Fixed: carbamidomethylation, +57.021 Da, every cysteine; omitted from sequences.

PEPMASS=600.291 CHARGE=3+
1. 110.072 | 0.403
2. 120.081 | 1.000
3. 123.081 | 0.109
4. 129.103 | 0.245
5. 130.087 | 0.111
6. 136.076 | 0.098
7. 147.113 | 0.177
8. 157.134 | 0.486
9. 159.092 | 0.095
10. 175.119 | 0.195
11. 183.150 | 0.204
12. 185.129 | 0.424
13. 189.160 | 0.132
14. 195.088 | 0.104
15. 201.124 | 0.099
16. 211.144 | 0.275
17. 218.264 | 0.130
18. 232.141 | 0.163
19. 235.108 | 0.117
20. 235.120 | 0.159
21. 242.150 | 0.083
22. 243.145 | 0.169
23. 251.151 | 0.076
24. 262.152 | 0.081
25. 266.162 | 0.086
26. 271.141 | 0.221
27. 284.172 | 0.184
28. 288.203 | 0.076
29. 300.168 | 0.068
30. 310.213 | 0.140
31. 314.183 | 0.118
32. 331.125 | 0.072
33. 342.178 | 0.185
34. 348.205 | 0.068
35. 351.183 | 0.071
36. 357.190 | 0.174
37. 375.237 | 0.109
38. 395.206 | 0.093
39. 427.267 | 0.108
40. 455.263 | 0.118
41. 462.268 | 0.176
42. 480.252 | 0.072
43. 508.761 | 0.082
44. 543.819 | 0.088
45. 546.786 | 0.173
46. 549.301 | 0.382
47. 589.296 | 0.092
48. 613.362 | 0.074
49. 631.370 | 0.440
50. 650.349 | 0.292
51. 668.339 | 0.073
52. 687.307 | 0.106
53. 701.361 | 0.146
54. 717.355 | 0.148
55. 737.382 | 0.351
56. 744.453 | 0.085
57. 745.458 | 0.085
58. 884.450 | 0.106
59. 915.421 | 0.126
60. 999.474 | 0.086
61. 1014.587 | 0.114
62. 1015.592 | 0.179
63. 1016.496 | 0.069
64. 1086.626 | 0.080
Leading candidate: NK[GG]TNDLDFSTSSLSR [99%]
Mods: a diglycine remnant of ubiquitin on K2
Molecular formula: C73H119N23O30
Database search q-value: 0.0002
From protein: Zinc finger MYM-type protein 5 (ZMYM5, Q9UJ78)
Organism: Homo sapiens
Precursor neutral mass: 1797.851 Da
Assigned peaks:
1. 110.072 | 0.403 unassigned
2. 120.081 | 1.000 imm F
3. 123.081 | 0.109 unassigned
4. 129.103 | 0.245 unassigned
5. 130.087 | 0.111 unassigned
6. 136.076 | 0.098 unassigned
7. 147.113 | 0.177 unassigned
8. 157.134 | 0.486 unassigned
9. 159.092 | 0.095 unassigned
10. 175.119 | 0.195 y1
11. 183.150 | 0.204 unassigned
12. 185.129 | 0.424 unassigned
13. 189.160 | 0.132 unassigned
14. 195.088 | 0.104 unassigned
15. 201.124 | 0.099 unassigned
16. 211.144 | 0.275 unassigned
17. 218.264 | 0.130 unassigned
18. 232.141 | 0.163 unassigned
19. 235.108 | 0.117 unassigned
20. 235.120 | 0.159 unassigned
21. 242.150 | 0.083 unassigned
22. 243.145 | 0.169 unassigned
23. 251.151 | 0.076 unassigned
24. 262.152 | 0.081 y2
25. 266.162 | 0.086 unassigned
26. 271.141 | 0.221 unassigned
27. 284.172 | 0.184 unassigned
28. 288.203 | 0.076 unassigned
29. 300.168 | 0.068 unassigned
30. 310.213 | 0.140 unassigned
31. 314.183 | 0.118 unassigned
32. 331.125 | 0.072 internal-TND
33. 342.178 | 0.185 unassigned
34. 348.205 | 0.068 unassigned
35. 351.183 | 0.071 unassigned
36. 357.190 | 0.174 b2
37. 375.237 | 0.109 y3
38. 395.206 | 0.093 unassigned
39. 427.267 | 0.108 unassigned
40. 455.263 | 0.118 unassigned
41. 462.268 | 0.176 y4
42. 480.252 | 0.072 unassigned
43. 508.761 | 0.082 unassigned
44. 543.819 | 0.088 unassigned
45. 546.786 | 0.173 unassigned
46. 549.301 | 0.382 y5
47. 589.296 | 0.092 unassigned
48. 613.362 | 0.074 unassigned
49. 631.370 | 0.440 unassigned
50. 650.349 | 0.292 y6
51. 668.339 | 0.073 unassigned
52. 687.307 | 0.106 b5
53. 701.361 | 0.146 unassigned
54. 717.355 | 0.148 unassigned
55. 737.382 | 0.351 y7
56. 744.453 | 0.085 unassigned
57. 745.458 | 0.085 unassigned
58. 884.450 | 0.106 y8
59. 915.421 | 0.126 b7
60. 999.474 | 0.086 y9
61. 1014.587 | 0.114 unassigned
62. 1015.592 | 0.179 unassigned
63. 1016.496 | 0.069 unassigned
64. 1086.626 | 0.080 unassigned

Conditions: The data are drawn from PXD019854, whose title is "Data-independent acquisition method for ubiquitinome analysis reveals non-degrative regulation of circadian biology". Sample species: Homo sapiens. The study develops a data-independent acquisition workflow for antibody-enriched diGly (ubiquitin remnant) peptides and applies it to TNF signaling and the circadian ubiquitinome in human cell lines. Conditions of this sample: strain: U2OS; material: cells; treatment: MG132 (proteasome inhibitor); dose: 10 µM; time: 4 h; medium: DMEM with 10% fetal bovine serum; extract: diGly (K-ε-GG) antibody enrichment; fraction: pool P1. The digestion used trypsin. Fragment spectra were generated by HCD and measured on Q Exactive.